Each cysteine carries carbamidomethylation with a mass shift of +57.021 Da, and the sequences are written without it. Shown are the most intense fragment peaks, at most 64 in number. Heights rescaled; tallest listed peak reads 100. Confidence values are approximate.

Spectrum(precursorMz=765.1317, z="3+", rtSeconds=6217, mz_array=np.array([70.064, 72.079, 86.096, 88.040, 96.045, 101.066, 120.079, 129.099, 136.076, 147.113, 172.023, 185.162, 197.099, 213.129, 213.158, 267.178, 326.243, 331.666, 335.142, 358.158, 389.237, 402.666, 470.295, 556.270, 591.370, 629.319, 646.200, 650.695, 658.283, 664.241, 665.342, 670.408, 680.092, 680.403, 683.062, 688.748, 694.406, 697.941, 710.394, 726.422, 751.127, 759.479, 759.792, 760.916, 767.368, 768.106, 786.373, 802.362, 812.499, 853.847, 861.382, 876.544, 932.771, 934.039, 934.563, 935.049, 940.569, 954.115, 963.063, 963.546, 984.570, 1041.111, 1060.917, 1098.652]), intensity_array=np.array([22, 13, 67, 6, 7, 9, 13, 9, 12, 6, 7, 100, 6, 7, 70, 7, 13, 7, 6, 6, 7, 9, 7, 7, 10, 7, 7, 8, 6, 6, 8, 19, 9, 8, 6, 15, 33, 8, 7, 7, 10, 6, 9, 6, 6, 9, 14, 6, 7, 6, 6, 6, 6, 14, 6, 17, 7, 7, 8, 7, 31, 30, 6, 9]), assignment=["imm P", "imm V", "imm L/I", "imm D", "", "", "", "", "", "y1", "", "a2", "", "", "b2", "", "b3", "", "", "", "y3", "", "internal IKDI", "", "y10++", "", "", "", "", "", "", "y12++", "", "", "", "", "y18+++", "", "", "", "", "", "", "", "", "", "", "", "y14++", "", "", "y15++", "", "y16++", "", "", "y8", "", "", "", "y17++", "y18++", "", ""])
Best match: VLITDQK(+43.01)ISAIKDIIPLLEK (0.90)
Modified residues: carbamylation on K7; Elemental formula: C105H185N25O31; Theoretical neutral mass: 2292.3668 Da; Source protein: RuBisCO large subunit-binding protein subunit alpha (L484_007494, W9SAI5); Measured neutral mass: 2292.373 Da; Residues whose order the peaks leave open: V1-L2, K7-I8, S9-A10, I11-K12, D13-L17, L18-E19

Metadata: The sample derives from Morus alba. Experimental condition: material: suspension culture cells; extract: total protein, phenol extraction, tryptic digest. Cleavage enzyme: trypsin. Acquisition details: instrument 6550 iFunnel Q-TOF LC/MS, fragmentation CID.